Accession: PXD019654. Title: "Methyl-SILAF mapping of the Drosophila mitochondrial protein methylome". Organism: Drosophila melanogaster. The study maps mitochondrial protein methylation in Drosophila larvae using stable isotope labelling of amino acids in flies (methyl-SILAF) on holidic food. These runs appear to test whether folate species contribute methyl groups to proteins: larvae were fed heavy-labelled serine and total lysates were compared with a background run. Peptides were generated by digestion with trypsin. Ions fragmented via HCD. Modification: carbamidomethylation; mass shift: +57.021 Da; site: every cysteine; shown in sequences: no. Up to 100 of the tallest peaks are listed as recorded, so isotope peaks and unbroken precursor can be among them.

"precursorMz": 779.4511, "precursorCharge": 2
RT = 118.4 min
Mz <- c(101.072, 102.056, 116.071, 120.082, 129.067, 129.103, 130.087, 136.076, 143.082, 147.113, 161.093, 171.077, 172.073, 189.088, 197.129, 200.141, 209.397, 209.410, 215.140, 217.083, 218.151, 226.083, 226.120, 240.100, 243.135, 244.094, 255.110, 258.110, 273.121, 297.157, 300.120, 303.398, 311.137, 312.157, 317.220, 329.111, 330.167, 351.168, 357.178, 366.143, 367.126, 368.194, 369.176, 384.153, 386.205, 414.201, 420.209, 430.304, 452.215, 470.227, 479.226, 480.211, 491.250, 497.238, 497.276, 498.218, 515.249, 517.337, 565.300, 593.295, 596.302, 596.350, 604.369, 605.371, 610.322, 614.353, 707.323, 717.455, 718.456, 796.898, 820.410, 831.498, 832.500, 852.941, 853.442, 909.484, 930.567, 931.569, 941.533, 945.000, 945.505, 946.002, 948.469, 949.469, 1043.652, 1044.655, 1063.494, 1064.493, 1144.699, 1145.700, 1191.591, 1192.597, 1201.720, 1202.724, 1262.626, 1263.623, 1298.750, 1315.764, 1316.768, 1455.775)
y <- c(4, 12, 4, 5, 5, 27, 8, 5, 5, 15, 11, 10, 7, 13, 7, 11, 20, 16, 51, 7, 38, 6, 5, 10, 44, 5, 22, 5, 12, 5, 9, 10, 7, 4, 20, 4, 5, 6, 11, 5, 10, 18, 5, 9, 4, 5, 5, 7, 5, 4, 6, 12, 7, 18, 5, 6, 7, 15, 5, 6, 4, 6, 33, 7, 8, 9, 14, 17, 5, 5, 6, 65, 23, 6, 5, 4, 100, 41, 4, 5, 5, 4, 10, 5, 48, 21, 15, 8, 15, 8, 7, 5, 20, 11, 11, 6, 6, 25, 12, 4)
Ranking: {"LENGTIVNLSSIVAK": "firm, 99%"}
Mods: none
Chemical formula: C68H120N18O23
Calculated mass: 1556.8774 Da
Precursor error: +6.6 ppm
Intensity explained: 65%
Precursor neutral mass: 1556.888 Da
Residues the ladder does not order: L1-E2
Interpreted peaks: 147.113 (y1) | 218.151 (y2) | 317.220 (y3) | 430.304 (y4) | 517.337 (y5) | 604.369 (y6) | 717.455 (y7) | 831.498 (y8) | 930.567 (y9) | 1043.652 (y10) | 1144.699 (y11) | 1201.720 (y12) | 1315.764 (y13) | 243.135 (b2) | 357.178 (b3) | 414.201 (b4) | 515.249 (b5) | 129.103 (y1-H2O) | 130.087 (y1-NH3) | 200.141 (y2-H2O) | 497.238 (b5-H2O) | 498.218 (b5-NH3) | 610.322 (b6-H2O) | 215.140 (a2) | 386.205 (a4) | 172.073 (int. NG) | 226.083 (int. EN-H2O) | 244.094 (int. EN) | 255.110 (int. NGT-H2O) | 273.121 (int. NGT) | 102.056 (Imm-E) | 605.371 (y6 13C) | 718.456 (y7 13C) | 832.500 (y8 13C) | 931.569 (y9 13C) | 1044.655 (y10 13C) | 1145.700 (y11 13C) | 1202.724 (y12 13C) | 1316.768 (y13 13C)